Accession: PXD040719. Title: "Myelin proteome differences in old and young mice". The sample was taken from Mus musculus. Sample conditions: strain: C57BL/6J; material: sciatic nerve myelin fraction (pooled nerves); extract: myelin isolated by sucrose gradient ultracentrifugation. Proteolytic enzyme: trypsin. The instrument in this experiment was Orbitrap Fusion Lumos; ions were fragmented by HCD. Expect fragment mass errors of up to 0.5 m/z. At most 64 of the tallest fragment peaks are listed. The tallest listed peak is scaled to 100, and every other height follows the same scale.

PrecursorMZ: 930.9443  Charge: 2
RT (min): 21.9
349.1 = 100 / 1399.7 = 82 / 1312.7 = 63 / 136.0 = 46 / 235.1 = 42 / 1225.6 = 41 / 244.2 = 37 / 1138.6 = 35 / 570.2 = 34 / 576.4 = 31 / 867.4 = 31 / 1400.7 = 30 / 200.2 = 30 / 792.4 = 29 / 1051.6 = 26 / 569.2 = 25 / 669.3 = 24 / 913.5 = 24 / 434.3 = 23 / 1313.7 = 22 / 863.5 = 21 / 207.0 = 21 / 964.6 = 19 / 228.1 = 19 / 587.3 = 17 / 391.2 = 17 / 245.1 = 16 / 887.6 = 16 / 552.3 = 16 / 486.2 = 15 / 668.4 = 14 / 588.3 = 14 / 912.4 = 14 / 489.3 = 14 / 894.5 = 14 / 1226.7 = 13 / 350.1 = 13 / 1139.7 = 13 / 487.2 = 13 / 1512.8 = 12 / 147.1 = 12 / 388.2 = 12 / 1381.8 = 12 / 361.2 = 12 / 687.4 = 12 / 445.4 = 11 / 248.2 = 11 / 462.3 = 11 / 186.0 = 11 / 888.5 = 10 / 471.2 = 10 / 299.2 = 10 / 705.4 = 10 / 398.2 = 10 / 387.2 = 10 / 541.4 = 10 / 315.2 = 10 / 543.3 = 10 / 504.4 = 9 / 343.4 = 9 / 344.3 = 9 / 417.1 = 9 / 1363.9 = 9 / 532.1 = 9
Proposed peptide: YANLSSSSSTASESQLTK 99%
Formula: C76H125N21O33
Monoisotopic mass: 1859.8749 Da
Explained intensity: 59%
Bond coverage: 14 of 17
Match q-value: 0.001
Protein: Muscular LMNA-interacting protein (Mlip, Q5FW52)
Protein's organism: Mus musculus
Precursor neutral mass: 1859.874 Da
Stretches of unproven order: Y1-A2, A11-S12
Assigned peaks: 147.1 [y1+] | 207.0 [a2+] | 235.1 [b2+] | 248.2 [y2+] | 343.4 [y3-H2O+] | 349.1 [b3+] | 350.1 [b3+ isotope] | 361.2 [y3+] | 434.3 [a4+] | 445.4 [b4-NH3+] | 462.3 [b4+] | 471.2 [y4-H2O+] | 489.3 [y4+] | 570.2 [y11++] | 576.4 [y5+] | 687.4 [y6-H2O+] | 705.4 [y6+] | 792.4 [y7+ or b8-H2O+] | 863.5 [y8+] | 964.6 [y9+] | 1051.6 [y10+ or b11-H2O+] | 1138.6 [y11+] | 1139.7 [y11+ isotope] | 1225.6 [y12+] | 1226.7 [y12+ isotope] | 1312.7 [y13+] | 1313.7 [y13+ isotope] | 1399.7 [y14+] | 1400.7 [y14+ isotope] | 1512.8 [y15+]